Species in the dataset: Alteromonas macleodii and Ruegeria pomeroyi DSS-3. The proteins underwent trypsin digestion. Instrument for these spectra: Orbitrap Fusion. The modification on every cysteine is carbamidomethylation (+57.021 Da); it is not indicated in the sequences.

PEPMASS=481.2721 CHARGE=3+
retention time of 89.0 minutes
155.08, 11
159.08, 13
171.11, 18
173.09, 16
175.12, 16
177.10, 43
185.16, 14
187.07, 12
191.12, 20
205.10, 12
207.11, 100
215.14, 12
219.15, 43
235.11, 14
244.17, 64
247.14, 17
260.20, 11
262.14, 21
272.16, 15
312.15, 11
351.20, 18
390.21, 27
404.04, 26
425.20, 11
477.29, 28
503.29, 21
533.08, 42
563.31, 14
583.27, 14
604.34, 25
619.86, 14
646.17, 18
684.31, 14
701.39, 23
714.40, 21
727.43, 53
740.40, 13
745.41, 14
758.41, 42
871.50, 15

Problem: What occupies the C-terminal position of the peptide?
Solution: Arginine (R).

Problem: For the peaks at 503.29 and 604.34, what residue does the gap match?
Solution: The spacing comes out at 101.05. That corresponds to threonine (T), residue mass 101.05.

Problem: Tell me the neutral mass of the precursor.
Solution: 1440.794 Da, which is the difference m/z − 1.00728 multiplied by 3.

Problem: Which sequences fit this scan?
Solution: ADITAVIGPTISQR - 0.99

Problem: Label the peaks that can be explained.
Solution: {"159.08": "a2", "175.12": "y1", "187.07": "b2", "272.16": "a3", "351.20": "y6^2", "390.21": "y3", "503.29": "y4", "563.31": "y11-NH3^2", "604.34": "y5", "619.86": "y12-NH3^2", "701.39": "y6", "740.40": "y7-H2O", "758.41": "y7", "871.50": "y8"}